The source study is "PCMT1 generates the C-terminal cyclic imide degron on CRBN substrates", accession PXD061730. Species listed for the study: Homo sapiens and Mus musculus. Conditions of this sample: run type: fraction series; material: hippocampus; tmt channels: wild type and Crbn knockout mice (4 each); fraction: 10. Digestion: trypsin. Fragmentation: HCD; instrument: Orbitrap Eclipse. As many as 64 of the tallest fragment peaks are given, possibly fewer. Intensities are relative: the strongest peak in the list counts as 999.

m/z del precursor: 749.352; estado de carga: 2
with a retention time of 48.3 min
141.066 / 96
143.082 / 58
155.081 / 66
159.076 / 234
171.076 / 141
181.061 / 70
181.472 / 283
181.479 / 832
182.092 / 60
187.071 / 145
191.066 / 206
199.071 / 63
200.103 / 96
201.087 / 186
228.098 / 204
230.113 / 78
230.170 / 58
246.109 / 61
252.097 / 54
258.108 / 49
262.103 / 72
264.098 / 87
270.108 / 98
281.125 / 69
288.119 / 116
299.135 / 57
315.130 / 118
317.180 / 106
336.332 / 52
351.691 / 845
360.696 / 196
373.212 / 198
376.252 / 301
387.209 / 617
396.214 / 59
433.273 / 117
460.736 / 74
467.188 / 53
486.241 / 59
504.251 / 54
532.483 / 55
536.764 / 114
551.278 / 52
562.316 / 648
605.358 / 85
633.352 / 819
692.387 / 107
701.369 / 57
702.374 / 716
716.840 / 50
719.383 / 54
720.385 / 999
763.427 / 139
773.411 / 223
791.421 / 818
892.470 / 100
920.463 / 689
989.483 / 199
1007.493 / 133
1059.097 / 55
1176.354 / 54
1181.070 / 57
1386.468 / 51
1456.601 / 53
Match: [+304.2071]-AGEASAESTGAADG
Confidence in the match: 0.99
Runners-up: none
Modifications: a TMTpro tag on the N-terminus; Matched intensity: 62%; Cleavages seen: 10 of 13; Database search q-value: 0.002; Peptide ends: one end was not made by the enzyme; Order not shown by the fragments: T9-A11, D13-G14
Assignments:
| m/z | ion |
|---|---|
| 191.066 | y_2 |
| 262.103 | y_3 |
| 376.252 | b_1 |
| 433.273 | b_2 |
| 562.316 | b_3 |
| 633.352 | b_4 |
| 720.385 | b_5 |
| 791.421 | b_6 |
| 920.463 | b_7 |
| 1007.493 | b_8 |
| 315.130 | y_4-H2O |
| 702.374 | b_5-H2O |
| 773.411 | b_6-H2O |
| 989.483 | b_8-H2O |
| 605.358 | a_4 |
| 692.387 | a_5 |
| 763.427 | a_6 |
| 892.470 | a_7 |
| 141.066 | int(AS-H2O) |
| 143.082 | int(AA) |
| 159.076 | int(AS) |
| 187.071 | int(GE) |
| 200.103 | int(GAA) |
| 201.087 | int(EA) |
| 228.098 | int(STG-H2O) |
| 230.113 | int(ASA) |
| 246.109 | int(STG) |
| 258.108 | int(GEA) |
| 270.108 | int(EAS-H2O) |
| 288.119 | int(EAS) |